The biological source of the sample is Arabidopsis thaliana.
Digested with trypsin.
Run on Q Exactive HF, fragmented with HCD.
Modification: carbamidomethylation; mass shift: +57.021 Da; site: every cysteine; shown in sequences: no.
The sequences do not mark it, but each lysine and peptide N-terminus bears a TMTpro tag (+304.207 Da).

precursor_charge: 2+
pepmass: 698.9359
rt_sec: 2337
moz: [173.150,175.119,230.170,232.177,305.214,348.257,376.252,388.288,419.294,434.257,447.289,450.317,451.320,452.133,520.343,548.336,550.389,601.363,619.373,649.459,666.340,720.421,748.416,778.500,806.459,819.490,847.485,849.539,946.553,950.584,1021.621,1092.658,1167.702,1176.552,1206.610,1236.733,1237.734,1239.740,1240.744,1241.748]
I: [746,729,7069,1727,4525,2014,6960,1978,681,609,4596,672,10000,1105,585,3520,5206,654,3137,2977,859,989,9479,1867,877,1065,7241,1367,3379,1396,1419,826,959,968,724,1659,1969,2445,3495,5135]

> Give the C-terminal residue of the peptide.
K, lysine.

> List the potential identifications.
{"AATAEVVK": "very high"}

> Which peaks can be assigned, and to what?
451.320 = y1+, 550.389 = y2+, 649.459 = y3+, 778.500 = y4+, 849.539 = y5+, 950.584 = y6+, 1021.621 = y7+, 376.252 = b1+, 447.289 = b2+, 548.336 = b3+, 619.373 = b4+, 748.416 = b5+, 847.485 = b6+, 946.553 = b7+, 601.363 = b4-H2O+, 348.257 = a1+, 419.294 = a2+, 520.343 = a3+, 720.421 = a5+, 819.490 = a6+, 305.214 = tag ion

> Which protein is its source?
Protein DELETION OF SUV3 SUPPRESSOR 1(I) (DSS1(I), Q9XIR8), residues 7 to 14.

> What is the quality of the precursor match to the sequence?
Since the calculated m/z is 698.9364, the error works out to -0.7 ppm.